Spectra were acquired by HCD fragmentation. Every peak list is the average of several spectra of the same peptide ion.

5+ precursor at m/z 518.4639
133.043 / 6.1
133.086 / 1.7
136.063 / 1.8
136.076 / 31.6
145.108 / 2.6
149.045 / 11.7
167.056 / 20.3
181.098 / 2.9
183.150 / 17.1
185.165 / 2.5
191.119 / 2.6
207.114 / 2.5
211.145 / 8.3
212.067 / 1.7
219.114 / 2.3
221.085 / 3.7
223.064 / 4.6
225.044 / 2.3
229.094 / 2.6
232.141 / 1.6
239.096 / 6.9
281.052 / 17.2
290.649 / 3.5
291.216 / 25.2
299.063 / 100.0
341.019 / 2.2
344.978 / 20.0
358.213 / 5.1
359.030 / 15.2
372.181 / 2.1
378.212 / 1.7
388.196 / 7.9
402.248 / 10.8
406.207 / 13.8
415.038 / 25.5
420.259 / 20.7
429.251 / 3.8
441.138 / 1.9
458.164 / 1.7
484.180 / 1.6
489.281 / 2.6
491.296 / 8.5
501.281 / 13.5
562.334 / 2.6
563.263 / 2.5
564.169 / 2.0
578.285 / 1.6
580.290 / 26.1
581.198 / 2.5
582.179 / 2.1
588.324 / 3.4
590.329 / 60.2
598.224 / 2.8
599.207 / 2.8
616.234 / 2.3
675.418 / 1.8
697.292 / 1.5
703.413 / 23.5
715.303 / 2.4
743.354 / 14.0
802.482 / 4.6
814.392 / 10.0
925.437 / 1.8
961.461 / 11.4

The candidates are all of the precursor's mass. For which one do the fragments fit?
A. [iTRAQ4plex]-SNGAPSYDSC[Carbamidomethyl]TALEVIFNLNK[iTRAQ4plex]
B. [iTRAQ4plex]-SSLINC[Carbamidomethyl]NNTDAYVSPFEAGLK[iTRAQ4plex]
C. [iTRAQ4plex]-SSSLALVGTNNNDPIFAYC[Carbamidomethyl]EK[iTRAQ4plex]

Final answer: C, [iTRAQ4plex]-SSSLALVGTNNNDPIFAYC[Carbamidomethyl]EK[iTRAQ4plex].

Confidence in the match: 99%
Ions assigned: {"590.329": "b5", "136.076": "imm(Y)", "580.290": "y3", "291.216": "y1", "703.413": "b6", "420.259": "y2", "183.150": "internal PI-CO", "743.354": "y4", "406.207": "b3", "501.281": "b4-H2O", "961.461": "y6", "402.248": "y2-H2O", "814.392": "y5", "211.145": "internal PI", "388.196": "b3-H2O", "133.043": "imm(C(cam))", "358.213": "internal PIF", "802.482": "b7", "429.251": "internal PIFA", "290.649": "y3++", "562.334": "a5", "145.108": "cleaved tag", "191.119": "internal FA-CO", "229.094": "internal NN", "563.263": "y3-NH3", "219.114": "internal FA", "372.181": "y4++", "675.418": "a6", "378.212": "a3", "458.164": "internal NNND", "232.141": "b1"}